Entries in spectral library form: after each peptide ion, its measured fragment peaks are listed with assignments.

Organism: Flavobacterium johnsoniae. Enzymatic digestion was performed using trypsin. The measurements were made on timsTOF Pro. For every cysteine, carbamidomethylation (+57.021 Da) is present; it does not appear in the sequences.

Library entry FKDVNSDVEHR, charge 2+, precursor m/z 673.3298
m/z: 231.148, ab: 0.012
m/z: 371.177, ab: 0.011
m/z: 391.199, ab: 0.047, annotation: b3
m/z: 427.196, ab: 0.016
m/z: 441.220, ab: 0.015, annotation: y3
m/z: 534.280, ab: 0.013
m/z: 540.283, ab: 0.042, annotation: y4
m/z: 554.708, ab: 0.012
m/z: 564.711, ab: 0.011
m/z: 591.275, ab: 0.021, annotation: y10-NH3++
m/z: 600.300, ab: 0.015
m/z: 604.304, ab: 0.011, annotation: b5
m/z: 622.307, ab: 0.016
m/z: 623.322, ab: 0.012
m/z: 641.849, ab: 0.014
m/z: 656.317, ab: 0.022
m/z: 675.352, ab: 0.011
m/z: 675.842, ab: 0.042
m/z: 711.330, ab: 0.012
m/z: 742.345, ab: 0.026, annotation: y6
m/z: 743.330, ab: 0.037
m/z: 851.329, ab: 0.021
m/z: 856.390, ab: 0.120, annotation: y7
m/z: 955.470, ab: 0.012, annotation: y8
m/z: 959.453, ab: 0.012
m/z: 1053.453, ab: 0.020, annotation: y9-NH3
m/z: 1070.487, ab: 0.161, annotation: y9
m/z: 1198.589, ab: 0.072, annotation: y10
m/z: 1207.571, ab: 0.013
m/z: 1328.630, ab: 0.088
m/z: 1345.653, ab: 1.000, annotation: precursor
ID confidence: high, 99%

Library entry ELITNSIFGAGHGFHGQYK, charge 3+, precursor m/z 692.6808
m/z: 310.182, ab: 0.075, annotation: y2
m/z: 392.184, ab: 0.063
m/z: 398.216, ab: 0.063
m/z: 407.194, ab: 0.069
m/z: 437.201, ab: 0.073
m/z: 474.281, ab: 0.081
m/z: 496.262, ab: 0.105
m/z: 513.198, ab: 0.058
m/z: 541.264, ab: 0.056
m/z: 544.266, ab: 0.055
m/z: 551.274, ab: 0.066, annotation: y10++
m/z: 568.925, ab: 0.063
m/z: 579.784, ab: 0.075, annotation: y11++
m/z: 602.278, ab: 0.056
m/z: 605.315, ab: 0.068
m/z: 611.300, ab: 0.058
m/z: 611.975, ab: 0.109, annotation: y17+++
m/z: 622.323, ab: 0.171
m/z: 632.310, ab: 0.067, annotation: y5
m/z: 636.327, ab: 0.111
m/z: 664.859, ab: 0.136
m/z: 673.379, ab: 0.061
m/z: 676.330, ab: 0.058
m/z: 681.332, ab: 0.154
m/z: 685.785, ab: 0.055
m/z: 704.858, ab: 0.056
m/z: 725.311, ab: 0.097
m/z: 739.340, ab: 0.059
m/z: 812.312, ab: 0.058
m/z: 833.420, ab: 0.848
m/z: 836.401, ab: 0.088, annotation: y7
m/z: 852.917, ab: 0.119
m/z: 859.390, ab: 0.057
m/z: 861.414, ab: 0.537
m/z: 893.421, ab: 0.067
m/z: 903.778, ab: 0.060
m/z: 918.459, ab: 0.216
m/z: 923.417, ab: 0.089
m/z: 932.488, ab: 0.065
m/z: 938.459, ab: 0.081
m/z: 943.496, ab: 0.056
m/z: 947.547, ab: 0.075
m/z: 973.436, ab: 0.212
m/z: 974.454, ab: 0.099
m/z: 996.481, ab: 0.319
m/z: 1030.430, ab: 0.080
m/z: 1159.546, ab: 0.281
m/z: 1177.561, ab: 0.136
m/z: 1287.652, ab: 0.121
m/z: 1305.604, ab: 0.163, annotation: y12
m/z: 1307.612, ab: 0.169
m/z: 1384.682, ab: 0.124
m/z: 1387.653, ab: 0.397
m/z: 1418.703, ab: 0.235, annotation: y13
m/z: 1487.725, ab: 0.150, annotation: y14-H2O
m/z: 1505.740, ab: 0.643, annotation: y14
m/z: 1602.761, ab: 0.073, annotation: y15-NH3
m/z: 1619.783, ab: 0.454, annotation: y15
m/z: 1703.823, ab: 0.304, annotation: y16-NH3
m/z: 1708.788, ab: 0.076
m/z: 1720.817, ab: 1.000, annotation: y16
m/z: 1833.904, ab: 0.496, annotation: y17
m/z: 1929.890, ab: 0.071, annotation: b18
m/z: 2898.341, ab: 0.177
ID confidence: high, 99%

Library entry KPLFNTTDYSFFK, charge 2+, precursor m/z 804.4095
m/z: 339.240, ab: 0.013, annotation: b3
m/z: 486.311, ab: 0.019, annotation: b4
m/z: 528.283, ab: 0.018, annotation: y4
m/z: 691.345, ab: 0.018, annotation: y5
m/z: 795.413, ab: 0.052, annotation: precursor-H2O++
m/z: 795.893, ab: 0.014, annotation: precursor-NH3++
m/z: 806.428, ab: 0.047
m/z: 1122.516, ab: 0.044, annotation: y9
m/z: 1167.546, ab: 0.019
m/z: 1269.581, ab: 0.015, annotation: y10
m/z: 1297.624, ab: 0.022, annotation: b11-NH3
m/z: 1316.651, ab: 0.015
m/z: 1382.685, ab: 0.012, annotation: y11
m/z: 1383.654, ab: 0.013
m/z: 1479.742, ab: 0.075, annotation: y12
m/z: 1591.821, ab: 0.050
m/z: 1607.813, ab: 1.000, annotation: precursor
ID confidence: high, 99%